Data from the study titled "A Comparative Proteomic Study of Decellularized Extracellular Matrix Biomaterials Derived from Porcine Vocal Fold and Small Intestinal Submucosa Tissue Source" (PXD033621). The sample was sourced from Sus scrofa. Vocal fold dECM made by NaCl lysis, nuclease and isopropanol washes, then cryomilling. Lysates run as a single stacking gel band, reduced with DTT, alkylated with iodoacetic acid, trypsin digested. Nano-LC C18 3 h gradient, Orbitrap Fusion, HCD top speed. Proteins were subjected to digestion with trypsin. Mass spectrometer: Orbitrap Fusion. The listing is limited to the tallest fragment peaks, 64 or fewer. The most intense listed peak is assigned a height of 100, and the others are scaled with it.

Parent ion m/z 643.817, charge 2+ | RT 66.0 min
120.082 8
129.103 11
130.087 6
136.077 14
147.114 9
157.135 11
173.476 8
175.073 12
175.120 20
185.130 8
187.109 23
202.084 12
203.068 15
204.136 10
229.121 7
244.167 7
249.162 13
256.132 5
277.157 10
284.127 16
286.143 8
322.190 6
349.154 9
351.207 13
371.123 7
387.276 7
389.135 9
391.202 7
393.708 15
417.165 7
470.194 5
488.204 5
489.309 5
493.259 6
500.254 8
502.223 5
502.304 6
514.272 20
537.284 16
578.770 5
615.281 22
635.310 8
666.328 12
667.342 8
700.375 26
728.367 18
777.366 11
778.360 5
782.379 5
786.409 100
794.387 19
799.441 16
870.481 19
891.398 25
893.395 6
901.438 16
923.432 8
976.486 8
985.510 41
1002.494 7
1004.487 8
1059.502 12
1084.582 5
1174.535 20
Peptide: DSVDAVK[+58.0055]YFGK 0.75
Marked peaks: 120.08: immonium F; 129.10: y1-H2O; 130.09: y1-NH3; 136.08: immonium Y; 147.11: y1; 175.07: a2; 187.11: y2-NH3; 203.07: b2; 204.14: y2; 284.13: b3-H2O; 286.14: internal VDA; 351.21: y3; 417.17: b4; 470.19: b5-H2O; 488.20: b5; 493.26: y8++; 514.27: y4; 635.31: parent-NH3++; 700.38: y5; 799.44: y6; 870.48: y7; 985.51: y8; 1084.58: y9